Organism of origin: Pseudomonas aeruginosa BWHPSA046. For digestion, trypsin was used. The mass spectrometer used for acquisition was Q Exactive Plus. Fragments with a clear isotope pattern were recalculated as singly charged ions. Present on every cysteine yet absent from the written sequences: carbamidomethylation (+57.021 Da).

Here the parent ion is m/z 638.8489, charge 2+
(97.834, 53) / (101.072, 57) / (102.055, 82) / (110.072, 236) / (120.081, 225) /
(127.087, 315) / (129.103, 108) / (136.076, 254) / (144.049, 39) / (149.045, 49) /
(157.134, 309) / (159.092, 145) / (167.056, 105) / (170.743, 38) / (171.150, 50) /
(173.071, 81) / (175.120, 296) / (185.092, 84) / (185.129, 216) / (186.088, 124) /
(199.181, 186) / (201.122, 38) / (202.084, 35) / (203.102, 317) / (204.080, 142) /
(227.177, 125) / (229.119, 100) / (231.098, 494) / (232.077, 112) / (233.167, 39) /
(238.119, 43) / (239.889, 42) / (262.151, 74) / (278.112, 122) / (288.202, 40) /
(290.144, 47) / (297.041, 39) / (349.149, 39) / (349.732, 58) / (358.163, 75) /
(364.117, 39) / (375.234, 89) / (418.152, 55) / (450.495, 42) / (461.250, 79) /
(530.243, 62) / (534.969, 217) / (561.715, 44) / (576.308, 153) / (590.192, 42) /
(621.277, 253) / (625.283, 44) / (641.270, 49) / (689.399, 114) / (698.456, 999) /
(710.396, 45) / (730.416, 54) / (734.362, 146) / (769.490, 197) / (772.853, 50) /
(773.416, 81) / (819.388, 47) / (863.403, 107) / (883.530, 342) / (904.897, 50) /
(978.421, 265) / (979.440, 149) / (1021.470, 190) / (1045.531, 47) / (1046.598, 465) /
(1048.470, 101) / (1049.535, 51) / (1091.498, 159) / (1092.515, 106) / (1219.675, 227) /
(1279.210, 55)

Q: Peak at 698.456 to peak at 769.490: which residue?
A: The peaks are 71.034 apart, matching alanine (A) with residue mass 71.037.

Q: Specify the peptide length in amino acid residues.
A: It has 11 residues.

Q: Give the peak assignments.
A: 175.120 = y1 +R | 288.202 = y2 +I | 375.234 = y3 +S | 698.456 = y6 +PIL | 349.732 = y6^2+ | 769.490 = y7 +A | 883.530 = y8 +N | 1046.598 = y9 +Y | 231.098 = b2 +TE | 203.102 = a2 | 349.149 = internal YNA | 102.055 = Imm-E | 136.076 = Imm-Y

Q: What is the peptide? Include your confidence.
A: {"TEYNAPILSIR": 0.99}

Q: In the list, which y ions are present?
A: y1, y2, y3, y6, y7, y8 and y9.